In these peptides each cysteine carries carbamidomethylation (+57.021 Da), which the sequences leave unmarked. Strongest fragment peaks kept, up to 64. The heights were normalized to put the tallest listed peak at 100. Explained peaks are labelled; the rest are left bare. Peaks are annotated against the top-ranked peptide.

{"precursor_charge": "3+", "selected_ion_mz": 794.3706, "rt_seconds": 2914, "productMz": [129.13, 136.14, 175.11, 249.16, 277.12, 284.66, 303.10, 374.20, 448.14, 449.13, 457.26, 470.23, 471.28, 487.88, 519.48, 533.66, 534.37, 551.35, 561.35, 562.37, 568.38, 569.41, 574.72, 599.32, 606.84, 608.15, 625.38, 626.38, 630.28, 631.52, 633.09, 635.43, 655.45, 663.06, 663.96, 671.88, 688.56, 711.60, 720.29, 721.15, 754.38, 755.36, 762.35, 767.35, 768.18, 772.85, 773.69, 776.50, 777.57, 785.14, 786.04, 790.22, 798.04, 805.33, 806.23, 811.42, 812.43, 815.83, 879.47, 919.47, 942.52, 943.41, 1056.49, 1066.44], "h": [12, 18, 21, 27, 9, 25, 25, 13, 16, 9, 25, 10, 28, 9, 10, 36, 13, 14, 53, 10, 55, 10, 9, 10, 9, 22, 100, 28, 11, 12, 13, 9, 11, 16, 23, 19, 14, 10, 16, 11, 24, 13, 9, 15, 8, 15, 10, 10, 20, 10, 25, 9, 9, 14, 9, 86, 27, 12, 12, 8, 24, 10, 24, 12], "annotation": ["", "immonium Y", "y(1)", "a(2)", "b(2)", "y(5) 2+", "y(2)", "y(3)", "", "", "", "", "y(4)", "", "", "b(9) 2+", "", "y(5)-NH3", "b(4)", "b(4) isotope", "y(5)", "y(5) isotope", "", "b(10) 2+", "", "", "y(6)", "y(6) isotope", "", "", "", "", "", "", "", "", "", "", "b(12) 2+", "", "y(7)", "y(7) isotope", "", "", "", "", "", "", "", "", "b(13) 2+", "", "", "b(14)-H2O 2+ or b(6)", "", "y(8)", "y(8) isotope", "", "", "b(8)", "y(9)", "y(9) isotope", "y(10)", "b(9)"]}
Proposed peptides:
* IYQRPFGGM(ox)MQNMGEGPPAQR, 0.95
Modified residues: oxidation on M9
Calculated monoisotopic mass: 2380.0875 Da
Bond coverage: 15 of 20
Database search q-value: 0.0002
Precursor neutral mass: 2380.090 Da
Stretches of unproven order: I1-Y2, Q3-R4, P5-G8

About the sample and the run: The study's record names Rhizobium sp. Leaf68 and Sphingomonas sp. Leaf257. The proteins were cleaved with trypsin. These are HCD spectra acquired on Orbitrap Fusion. Fragment masses are of low resolution, good to about 0.5 m/z.